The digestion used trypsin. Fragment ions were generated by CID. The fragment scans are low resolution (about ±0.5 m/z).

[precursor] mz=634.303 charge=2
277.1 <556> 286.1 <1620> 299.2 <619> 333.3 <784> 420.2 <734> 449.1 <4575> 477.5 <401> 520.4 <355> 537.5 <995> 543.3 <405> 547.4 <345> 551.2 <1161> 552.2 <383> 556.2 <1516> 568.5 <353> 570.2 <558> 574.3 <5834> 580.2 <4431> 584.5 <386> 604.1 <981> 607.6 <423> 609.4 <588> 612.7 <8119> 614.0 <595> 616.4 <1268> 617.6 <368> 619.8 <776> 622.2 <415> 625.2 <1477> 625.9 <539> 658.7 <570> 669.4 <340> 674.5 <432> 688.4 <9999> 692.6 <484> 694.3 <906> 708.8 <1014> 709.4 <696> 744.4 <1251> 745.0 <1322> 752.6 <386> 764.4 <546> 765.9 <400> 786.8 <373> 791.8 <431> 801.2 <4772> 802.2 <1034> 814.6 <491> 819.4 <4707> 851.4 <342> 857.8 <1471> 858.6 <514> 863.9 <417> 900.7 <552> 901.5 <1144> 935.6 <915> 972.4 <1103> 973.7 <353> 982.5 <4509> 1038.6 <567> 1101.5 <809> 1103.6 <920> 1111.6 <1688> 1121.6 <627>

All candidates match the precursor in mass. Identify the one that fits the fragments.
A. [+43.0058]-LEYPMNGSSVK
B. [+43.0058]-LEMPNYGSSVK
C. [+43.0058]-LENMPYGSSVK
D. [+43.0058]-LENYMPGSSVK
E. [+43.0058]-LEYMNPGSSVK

E = [+43.0058]-LEYMNPGSSVK. Matched b and y ions: 12 for A, 11 for B, 10 for C, 12 for D and 16 for E.

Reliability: probable, 90%
Identified fragments: 333.3 is y3, 420.2 is y4, 477.5 is y5, 574.3 is y6, 688.4 is y7, 819.4 is y8, 982.5 is y9, 1111.6 is y10, 286.1 is b2, 449.1 is b3, 580.2 is b4, 694.3 is b5, 935.6 is b8, 1121.6 is b10, 1103.6 is b10-H2O, 556.2 is y10 2+ or y6-H2O, 625.2 is p-H2O 2+